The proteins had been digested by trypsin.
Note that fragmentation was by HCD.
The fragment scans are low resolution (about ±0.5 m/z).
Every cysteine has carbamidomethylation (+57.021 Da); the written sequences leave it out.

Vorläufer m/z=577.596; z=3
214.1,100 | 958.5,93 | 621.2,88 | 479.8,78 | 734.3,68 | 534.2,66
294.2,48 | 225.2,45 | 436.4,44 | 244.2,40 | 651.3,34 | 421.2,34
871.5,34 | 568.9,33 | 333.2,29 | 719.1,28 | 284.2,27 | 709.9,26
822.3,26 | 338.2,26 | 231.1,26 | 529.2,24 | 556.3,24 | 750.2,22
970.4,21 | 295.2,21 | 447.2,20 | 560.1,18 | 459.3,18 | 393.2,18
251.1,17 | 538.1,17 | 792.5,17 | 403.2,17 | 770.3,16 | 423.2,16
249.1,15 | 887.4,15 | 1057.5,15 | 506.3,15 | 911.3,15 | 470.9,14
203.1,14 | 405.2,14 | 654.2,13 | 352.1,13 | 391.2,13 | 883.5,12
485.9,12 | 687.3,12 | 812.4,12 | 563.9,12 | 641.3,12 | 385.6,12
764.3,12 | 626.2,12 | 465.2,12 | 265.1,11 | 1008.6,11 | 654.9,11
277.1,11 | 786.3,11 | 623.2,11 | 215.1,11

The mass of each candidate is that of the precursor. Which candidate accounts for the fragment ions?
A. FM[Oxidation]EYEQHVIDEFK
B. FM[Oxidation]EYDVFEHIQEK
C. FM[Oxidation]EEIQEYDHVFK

A = FM[Oxidation]EYEQHVIDEFK. Compare the matched b and y ions: 11 for A, 4 for B and 7 for C.

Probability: 99%
Assigned peaks:
y11 3+: 479.8
y2: 294.2
y5: 651.3
y11 2+ or b11 2+: 719.1
y6: 750.2
y4: 538.1
y12 2+: 792.5
y3: 423.2
y7: 887.4
y3-H2O: 405.2
y10 2+: 654.2
b10 2+: 654.9
y2-NH3 or b2-H2O: 277.1